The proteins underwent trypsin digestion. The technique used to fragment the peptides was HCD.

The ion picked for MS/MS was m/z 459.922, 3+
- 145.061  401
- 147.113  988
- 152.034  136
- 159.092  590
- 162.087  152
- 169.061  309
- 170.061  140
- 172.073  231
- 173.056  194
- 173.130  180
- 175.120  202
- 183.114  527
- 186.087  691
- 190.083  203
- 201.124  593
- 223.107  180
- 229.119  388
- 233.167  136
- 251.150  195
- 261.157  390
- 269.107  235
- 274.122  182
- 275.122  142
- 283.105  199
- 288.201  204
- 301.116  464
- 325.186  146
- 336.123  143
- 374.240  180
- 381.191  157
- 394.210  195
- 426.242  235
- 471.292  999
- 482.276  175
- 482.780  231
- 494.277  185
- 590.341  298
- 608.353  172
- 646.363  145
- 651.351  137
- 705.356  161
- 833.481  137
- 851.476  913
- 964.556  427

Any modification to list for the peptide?
Negative.

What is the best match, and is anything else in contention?
LDGQIGSVHPINK
Match confidence: 99%
Close rivals: nothing close

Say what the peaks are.
471.29 (y4); 147.11 (y1); 851.48 (y8); 186.09 (internal GQ); 201.12 (a2); 301.12 (internal DGQ); 964.56 (y9); 145.06 (internal GS); 261.16 (y2); 229.12 (b2); 426.24 (y8^2+); 482.78 (y9^2+); 173.06 (internal DG); 374.24 (y3); 608.35 (y5); 381.19 (internal GSVH); 325.19 (internal PIN)

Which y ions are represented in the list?
y1, y2, y3, y4, y5, y8 and y9.

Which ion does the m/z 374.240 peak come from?
m/z 374.240 represents y3, namely the last 3 residues (INK), charge 1+.

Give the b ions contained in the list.
b2.

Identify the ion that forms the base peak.
Peak at m/z 471.292, assigned y4: the last 4 residues (PINK), charge 1+.